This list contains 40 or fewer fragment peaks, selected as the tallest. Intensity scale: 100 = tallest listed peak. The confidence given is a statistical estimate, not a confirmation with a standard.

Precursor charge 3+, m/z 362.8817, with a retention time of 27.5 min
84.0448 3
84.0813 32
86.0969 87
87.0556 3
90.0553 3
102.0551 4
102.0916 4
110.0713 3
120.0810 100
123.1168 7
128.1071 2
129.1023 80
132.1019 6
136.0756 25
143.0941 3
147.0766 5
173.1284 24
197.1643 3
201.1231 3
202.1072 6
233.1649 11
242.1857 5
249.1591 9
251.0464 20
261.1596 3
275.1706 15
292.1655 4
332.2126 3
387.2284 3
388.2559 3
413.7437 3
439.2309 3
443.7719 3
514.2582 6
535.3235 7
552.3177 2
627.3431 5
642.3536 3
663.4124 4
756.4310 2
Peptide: FLYKFIKGA
ID confidence: 99%
Modifications: none
Molecular formula: C56H83N11O11
Calculated mass: 1085.6274 Da
Organism: Homo sapiens
Order not shown by the fragments: F1-L2
Assignments: 120.0810 imm F, 86.0969 imm L/I, 84.0813 imm K-NH3, 136.0756 imm Y, 275.1706 y3, 233.1649 a2, 535.3235 y5, 147.0766 y2, 242.1857 int. IK, 663.4124 y6, 292.1655 int. YK, 388.2559 y4, 413.7437 y7++, 332.2126 y6++, 90.0553 y1, 261.1596 b2, 439.2309 int. YKF, 552.3177 b4

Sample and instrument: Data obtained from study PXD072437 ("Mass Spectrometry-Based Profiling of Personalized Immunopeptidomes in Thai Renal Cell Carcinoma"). Sample origin: Homo sapiens. Sample details: material: kidney tumour tissue; clinical group: renal cell carcinoma; extract: HLA class I immunopeptides (W6/32 immunoprecipitation); fraction: 4. The experiment did not involve protease digestion of the sample. The data come from Q Exactive HF.